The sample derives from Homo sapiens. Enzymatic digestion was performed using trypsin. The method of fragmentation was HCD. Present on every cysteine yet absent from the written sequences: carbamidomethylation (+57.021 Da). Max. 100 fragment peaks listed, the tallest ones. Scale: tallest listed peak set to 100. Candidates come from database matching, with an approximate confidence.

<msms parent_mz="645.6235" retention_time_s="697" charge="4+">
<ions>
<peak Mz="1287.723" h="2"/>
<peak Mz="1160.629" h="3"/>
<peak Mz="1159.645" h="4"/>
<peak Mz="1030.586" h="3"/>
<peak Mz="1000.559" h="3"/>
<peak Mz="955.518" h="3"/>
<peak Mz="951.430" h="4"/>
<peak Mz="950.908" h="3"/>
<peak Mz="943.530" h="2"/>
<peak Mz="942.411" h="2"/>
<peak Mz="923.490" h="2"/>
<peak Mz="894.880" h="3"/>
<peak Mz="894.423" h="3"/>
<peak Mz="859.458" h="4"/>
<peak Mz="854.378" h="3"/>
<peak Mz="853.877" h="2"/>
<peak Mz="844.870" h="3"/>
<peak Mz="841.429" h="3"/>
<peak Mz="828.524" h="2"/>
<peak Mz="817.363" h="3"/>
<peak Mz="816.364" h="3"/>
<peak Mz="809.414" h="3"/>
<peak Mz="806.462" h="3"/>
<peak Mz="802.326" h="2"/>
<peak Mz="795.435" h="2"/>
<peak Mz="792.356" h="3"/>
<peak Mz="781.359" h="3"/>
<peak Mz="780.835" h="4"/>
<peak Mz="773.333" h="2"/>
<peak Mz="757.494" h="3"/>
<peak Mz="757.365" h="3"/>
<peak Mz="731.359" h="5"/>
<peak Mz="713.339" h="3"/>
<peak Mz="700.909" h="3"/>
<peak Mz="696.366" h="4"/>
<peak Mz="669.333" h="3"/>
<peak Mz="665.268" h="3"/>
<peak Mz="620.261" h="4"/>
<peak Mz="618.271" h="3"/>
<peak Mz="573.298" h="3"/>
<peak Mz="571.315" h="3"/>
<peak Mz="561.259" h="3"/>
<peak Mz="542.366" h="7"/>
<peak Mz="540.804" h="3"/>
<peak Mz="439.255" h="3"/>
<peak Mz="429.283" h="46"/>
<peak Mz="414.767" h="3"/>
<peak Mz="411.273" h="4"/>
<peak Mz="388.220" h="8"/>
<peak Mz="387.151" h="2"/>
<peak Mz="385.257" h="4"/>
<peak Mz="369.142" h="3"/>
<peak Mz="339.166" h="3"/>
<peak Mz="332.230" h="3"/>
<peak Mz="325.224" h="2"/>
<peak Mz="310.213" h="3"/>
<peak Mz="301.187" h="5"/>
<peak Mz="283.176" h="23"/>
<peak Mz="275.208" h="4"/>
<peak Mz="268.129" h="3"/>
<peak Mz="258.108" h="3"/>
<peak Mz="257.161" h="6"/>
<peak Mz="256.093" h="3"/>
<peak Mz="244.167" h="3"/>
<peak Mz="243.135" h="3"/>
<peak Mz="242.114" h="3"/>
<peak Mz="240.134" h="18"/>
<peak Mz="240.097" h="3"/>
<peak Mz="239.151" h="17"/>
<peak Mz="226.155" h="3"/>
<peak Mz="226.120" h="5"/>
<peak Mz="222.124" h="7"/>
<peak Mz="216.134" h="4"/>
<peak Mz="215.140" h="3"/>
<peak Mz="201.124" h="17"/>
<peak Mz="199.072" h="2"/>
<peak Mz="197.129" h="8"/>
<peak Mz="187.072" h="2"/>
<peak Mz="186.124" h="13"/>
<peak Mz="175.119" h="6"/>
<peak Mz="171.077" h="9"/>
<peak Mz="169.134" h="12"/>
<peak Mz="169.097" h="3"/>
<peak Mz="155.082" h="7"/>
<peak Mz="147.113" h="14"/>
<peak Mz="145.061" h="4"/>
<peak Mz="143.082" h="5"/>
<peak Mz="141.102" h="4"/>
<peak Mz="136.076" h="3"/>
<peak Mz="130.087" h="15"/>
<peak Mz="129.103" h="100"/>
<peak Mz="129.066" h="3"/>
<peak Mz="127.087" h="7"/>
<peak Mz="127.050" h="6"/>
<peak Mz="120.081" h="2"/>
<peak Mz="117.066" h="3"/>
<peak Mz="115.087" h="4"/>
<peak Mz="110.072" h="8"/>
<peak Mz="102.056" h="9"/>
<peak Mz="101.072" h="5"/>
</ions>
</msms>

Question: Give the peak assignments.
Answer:
y1: 147.11
y2: 275.21
y3: 332.23
y4: 429.28
y4(2+): 215.14
y5: 542.37
y7: 757.49
y8: 828.52
y8(2+): 414.77
y10: 1030.59
y11: 1159.65
y12: 1287.72
y13(2+): 700.91
y17(2+): 943.53
b2: 257.16
b3: 385.26
b9(2+): 540.80
b17(2+): 955.52
y1-H2O: 129.10
y1-NH3: 130.09
y4-H2O: 411.27
y11-H2O(2+): 571.32
b2-H2O: 239.15
b2-NH3: 240.13
internal-PGK: 283.18
internal-PVL: 310.21
internal-KPV: 325.22
internal-EEQ-H2O: 369.14
internal-EEQ: 387.15
internal-PVLE: 439.26
Imm-Q: 101.07
Imm-E: 102.06

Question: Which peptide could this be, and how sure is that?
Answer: KQKPVLEEQVIKESDASKIPGKK
Assignment confidence: high

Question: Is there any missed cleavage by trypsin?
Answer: n = 4; after K1, K12, K18 and K22.

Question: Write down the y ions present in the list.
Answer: y1, y2, y3, y4, y5, y7, y8, y10, y11, y12, y13 and y17.